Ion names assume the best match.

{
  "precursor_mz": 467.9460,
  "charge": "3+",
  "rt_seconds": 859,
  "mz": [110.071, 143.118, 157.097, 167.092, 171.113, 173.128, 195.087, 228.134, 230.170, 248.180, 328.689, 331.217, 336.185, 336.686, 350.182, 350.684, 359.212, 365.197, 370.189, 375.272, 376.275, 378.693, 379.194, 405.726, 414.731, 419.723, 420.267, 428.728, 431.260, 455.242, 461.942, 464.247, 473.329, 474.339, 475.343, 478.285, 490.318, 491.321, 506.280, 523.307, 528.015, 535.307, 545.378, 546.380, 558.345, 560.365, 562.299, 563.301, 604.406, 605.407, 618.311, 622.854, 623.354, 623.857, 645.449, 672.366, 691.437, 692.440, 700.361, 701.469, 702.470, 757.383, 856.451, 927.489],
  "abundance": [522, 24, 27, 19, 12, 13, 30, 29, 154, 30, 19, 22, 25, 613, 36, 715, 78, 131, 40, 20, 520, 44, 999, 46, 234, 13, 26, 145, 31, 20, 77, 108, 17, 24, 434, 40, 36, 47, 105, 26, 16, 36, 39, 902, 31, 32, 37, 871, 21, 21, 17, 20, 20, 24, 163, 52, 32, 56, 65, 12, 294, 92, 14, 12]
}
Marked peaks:
y1: 376.275
y2: 475.343
y3: 546.380
y4: 645.449
y5: 702.470
y6++: 420.267
b1: 359.212
b2: 506.280
b3: 563.301
b4: 700.361
b4++: 350.684
b5: 757.383
b5++: 379.194
b6: 856.451
b6++: 428.728
b7: 927.489
b7++: 464.247
b5-H2O++: 370.189
b6-H2O++: 419.723
b7-H2O++: 455.242
a1: 331.217
a2: 478.285
a3: 535.307
a4: 672.366
parent-H2O+++: 461.942
int. VA-CO: 143.118
int. GV: 157.097
int. GH-CO: 167.092
int. VA: 171.113
int. GH: 195.087
int. GVA: 228.134
Imm-H: 110.071
whole tag: 230.170
Peptide: (+229.16)-EFGHGVAVK(+229.16)
Assignment confidence: 0.99
Other contenders: -
PTMs: a TMT 6/10/11-plex tag on the N-terminus and a TMT 6/10/11-plex tag on K9; Calculated monoisotopic mass: 1400.8182 Da; Backbone bonds with an ion: 8 of 8; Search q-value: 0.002; Peptide ends: one end was not made by the enzyme; Order not shown by the fragments: none

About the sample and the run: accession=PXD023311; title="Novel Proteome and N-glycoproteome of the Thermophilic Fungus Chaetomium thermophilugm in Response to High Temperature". Species sampled: Thermochaetoides thermophila. Enzymatic digestion was performed using trypsin. Instrument = Q Exactive Plus; fragmentation = HCD.